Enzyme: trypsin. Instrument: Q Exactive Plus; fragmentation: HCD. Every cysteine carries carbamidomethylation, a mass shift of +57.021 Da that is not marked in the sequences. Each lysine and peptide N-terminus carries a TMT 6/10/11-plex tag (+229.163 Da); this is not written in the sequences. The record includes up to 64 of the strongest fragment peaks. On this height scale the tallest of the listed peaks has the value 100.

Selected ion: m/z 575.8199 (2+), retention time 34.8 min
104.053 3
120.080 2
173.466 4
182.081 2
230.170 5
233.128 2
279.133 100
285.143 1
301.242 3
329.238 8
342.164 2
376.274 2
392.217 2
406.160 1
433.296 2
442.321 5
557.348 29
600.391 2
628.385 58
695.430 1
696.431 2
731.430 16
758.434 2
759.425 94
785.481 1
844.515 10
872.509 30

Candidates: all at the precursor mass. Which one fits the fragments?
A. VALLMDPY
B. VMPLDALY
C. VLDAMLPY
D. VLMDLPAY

C fits best.

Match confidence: confident
Peak assignments:
y1 +Y: 182.081
y2 +P: 279.133
y3 +L: 392.217
b1 +V: 329.238
b2 +L: 442.321
b3 +D: 557.348
b4 +A: 628.385
b5 +M: 759.425
b6 +L: 872.509
a1: 301.242
a4: 600.391
a5: 731.430
a6: 844.515
imm M: 104.053
intact tag: 230.170